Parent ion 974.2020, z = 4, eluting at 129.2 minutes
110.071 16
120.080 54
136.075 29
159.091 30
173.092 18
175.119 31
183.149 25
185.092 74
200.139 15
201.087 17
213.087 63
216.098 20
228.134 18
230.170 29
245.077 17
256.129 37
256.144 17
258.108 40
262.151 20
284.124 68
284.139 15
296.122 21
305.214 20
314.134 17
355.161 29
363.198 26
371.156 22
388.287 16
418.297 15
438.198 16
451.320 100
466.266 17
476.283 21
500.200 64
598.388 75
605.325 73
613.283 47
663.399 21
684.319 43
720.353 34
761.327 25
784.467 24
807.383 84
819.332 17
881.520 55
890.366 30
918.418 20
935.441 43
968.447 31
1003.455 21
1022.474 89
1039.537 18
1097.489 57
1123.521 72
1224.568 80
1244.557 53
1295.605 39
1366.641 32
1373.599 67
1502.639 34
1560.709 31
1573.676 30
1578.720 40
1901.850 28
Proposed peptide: [Acetyl]-AAADELAFHEFEEATNLLAETPDAATTSQSDELTSR
Chance of being right: 0.99
Modifications: acetylation on the N-terminus | Chemical formula: C165H253N43O66 | Matched intensity: 73% | Cleavages seen: 27 of 35 | Protein's organism: Mus musculus | Measured neutral mass: 3892.779 Da | Residues whose order the peaks leave open: A1-A2, F8-H9, T15-L17, L18-T21, P22-D23
Ions assigned: 110.071 [imm H] | 120.080 [imm F] | 173.092 [internal-AT] | 175.119 [y1] | 185.092 [b2] | 201.087 [internal-EA] | 213.087 [internal-PD] | 216.098 [internal-TN] | 228.134 [a3] | 245.077 [internal-DE] | 256.129 [b3] | 258.108 [internal-AAD] | 262.151 [y2] | 284.124 [internal-PDA] | 296.122 [internal-TPD-H2O] | 314.134 [internal-TPD] | 355.161 [internal-PDAA] | 363.198 [y3] | 371.156 [b4] | 476.283 [y4] | 500.200 [b5] | 605.325 [y5] | 613.283 [b6] | 684.319 [b7] | 720.353 [y6] | 807.383 [y7] | 918.418 [y8-NH3] | 935.441 [y8] | 968.447 [b9] | 1022.474 [y9] | 1097.489 [b10] | 1123.521 [y10] | 1224.568 [y11] | 1244.557 [b11] | 1295.605 [y12] | 1366.641 [y13] | 1373.599 [b12] | 1502.639 [b13] | 1560.709 [y15-H2O] | 1573.676 [b14] | 1578.720 [y15] | 1901.850 [b17]

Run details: The sample was sourced from Mus musculus. The sample: material: chondrocytes; extract: total protein (unenriched); fraction: 06. Digestion of the proteins employed trypsin. Run on Orbitrap Fusion Lumos.